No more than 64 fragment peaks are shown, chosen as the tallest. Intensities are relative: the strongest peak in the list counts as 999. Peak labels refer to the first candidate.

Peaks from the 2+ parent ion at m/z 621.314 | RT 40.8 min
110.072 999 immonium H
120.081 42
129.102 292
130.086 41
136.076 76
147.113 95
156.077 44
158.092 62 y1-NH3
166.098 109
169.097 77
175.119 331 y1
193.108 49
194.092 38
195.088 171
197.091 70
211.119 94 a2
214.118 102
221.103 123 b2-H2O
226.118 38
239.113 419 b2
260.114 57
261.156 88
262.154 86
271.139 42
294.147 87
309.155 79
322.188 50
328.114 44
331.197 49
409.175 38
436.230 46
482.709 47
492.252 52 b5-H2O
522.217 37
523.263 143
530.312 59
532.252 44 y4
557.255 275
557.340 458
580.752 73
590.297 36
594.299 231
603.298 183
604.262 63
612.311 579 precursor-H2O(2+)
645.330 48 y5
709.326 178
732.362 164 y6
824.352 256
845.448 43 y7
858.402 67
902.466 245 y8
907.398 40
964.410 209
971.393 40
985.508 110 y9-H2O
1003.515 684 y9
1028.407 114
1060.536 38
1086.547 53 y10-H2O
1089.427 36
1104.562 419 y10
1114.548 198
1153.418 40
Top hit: HTTGLSLNNER
Confidence: secure, 99%
Mods: none
Calculated mass: 1240.6160 Da
Source protein: Microsomal triglyceride transfer protein large subunit (Mttp, O08601)
Protein positions: 22-32
Species: Mus musculus
Measured neutral mass: 1240.613 Da
Cleavage: one end was not made by the enzyme

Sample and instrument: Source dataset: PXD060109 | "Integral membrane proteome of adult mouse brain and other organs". organism=Mus musculus. Recorded for this sample: genotype: wild type; material: intestine; extract: integral membrane fraction (carbonate-extracted); time: adult. Digest: trypsin.